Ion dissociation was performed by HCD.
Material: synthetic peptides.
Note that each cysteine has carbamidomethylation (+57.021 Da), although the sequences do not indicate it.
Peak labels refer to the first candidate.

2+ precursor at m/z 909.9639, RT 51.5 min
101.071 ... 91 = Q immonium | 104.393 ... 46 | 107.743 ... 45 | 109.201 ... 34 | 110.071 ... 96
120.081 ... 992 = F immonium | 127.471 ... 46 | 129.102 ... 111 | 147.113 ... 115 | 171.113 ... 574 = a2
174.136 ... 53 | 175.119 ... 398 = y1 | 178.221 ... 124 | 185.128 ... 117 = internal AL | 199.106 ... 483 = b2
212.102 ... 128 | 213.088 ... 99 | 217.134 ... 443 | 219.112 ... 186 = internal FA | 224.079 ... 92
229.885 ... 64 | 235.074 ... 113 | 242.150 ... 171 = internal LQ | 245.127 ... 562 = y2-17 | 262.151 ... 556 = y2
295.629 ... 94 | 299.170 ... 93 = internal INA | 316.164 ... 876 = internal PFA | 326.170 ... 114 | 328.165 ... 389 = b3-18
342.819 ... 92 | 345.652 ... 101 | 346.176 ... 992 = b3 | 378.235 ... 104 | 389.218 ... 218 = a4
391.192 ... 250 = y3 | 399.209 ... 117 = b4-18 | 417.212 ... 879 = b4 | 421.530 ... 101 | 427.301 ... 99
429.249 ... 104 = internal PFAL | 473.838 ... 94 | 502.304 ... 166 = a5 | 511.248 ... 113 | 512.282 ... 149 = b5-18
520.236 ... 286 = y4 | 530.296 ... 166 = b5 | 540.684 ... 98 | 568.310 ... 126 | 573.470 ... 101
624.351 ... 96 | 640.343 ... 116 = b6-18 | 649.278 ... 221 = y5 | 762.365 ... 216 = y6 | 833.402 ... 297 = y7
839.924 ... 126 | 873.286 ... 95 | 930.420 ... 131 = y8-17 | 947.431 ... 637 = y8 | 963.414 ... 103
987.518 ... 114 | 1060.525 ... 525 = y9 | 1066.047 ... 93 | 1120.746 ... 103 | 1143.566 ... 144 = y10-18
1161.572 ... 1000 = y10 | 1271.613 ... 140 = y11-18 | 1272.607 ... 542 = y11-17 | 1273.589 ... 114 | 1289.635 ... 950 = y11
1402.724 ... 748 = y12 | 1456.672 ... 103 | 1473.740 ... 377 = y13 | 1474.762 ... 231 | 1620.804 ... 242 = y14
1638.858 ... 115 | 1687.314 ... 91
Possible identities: {"TPFALQTINALEEESR": "confident"}
Mods: none
Formula: C79H127N21O28
Calculated mass: 1817.9159 Da
Mass error: -1.5 ppm
Bond coverage: 14 of 15
Observed mass: 1817.913 Da
Stretches of unproven order: T1-P2